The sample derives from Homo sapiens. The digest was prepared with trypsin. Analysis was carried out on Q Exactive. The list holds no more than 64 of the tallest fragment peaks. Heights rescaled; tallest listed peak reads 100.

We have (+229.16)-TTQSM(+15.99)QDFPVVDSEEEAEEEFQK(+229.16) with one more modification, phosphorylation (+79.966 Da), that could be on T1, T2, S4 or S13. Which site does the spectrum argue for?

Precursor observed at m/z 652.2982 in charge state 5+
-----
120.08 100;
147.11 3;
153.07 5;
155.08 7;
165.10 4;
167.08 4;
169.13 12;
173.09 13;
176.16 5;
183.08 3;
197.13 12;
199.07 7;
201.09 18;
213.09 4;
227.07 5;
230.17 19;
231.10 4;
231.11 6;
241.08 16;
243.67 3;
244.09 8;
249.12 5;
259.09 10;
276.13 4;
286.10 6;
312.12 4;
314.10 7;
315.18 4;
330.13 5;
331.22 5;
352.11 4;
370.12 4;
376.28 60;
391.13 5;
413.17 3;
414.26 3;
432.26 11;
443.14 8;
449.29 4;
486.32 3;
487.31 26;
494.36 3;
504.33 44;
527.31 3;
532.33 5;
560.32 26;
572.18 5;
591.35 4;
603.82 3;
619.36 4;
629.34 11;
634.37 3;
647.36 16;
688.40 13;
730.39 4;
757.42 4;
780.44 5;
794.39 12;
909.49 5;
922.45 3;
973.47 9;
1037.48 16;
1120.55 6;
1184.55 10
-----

The site is S13, and the peptide is written (+229.16)-TTQSM(+15.99)QDFPVVDS(+79.97)EEEAEEEFQK(+229.16). It is S13, and not S4, that fits b4 at 647.36, b5 at 794.39 and b7 at 1037.48. It is S13, and not T2, that fits b3 at 560.32, b4 at 647.36 and b7 at 1037.48. b3 at 560.32, b4 at 647.36 and b7 at 1037.48 can be explained by S13 but not by T1.

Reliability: 99%
Fragment annotation: F immonium (120.08), internal PV-CO (169.13), internal EA-CO (173.09), internal EA-H2O (183.08), internal PV (197.13), internal EA (201.09), whole tag (230.17), internal EE-CO (231.10), internal EE-H2O (241.08), internal QD (244.09), internal EE (259.09), internal FQ (276.13), internal EEA-H2O (312.12), internal EEA (330.13), b1 (331.22), y1 (376.28), internal M(+15.99)QD (391.13), b2-H2O (414.26), b2 (432.26), y2-H2O (486.32), y2-NH3 (487.31), y2 (504.33), a3 (532.33), b3 (560.32), a4 (619.36), b4-H2O (629.34), y3-NH3 (634.37), b4 (647.36), b5-CH4SO (730.39), y4 (780.44), b5 (794.39), y5 (909.49), b6 (922.45), b7-CH4SO (973.47), b7 (1037.48), b8-CH4SO (1120.55), b8 (1184.55)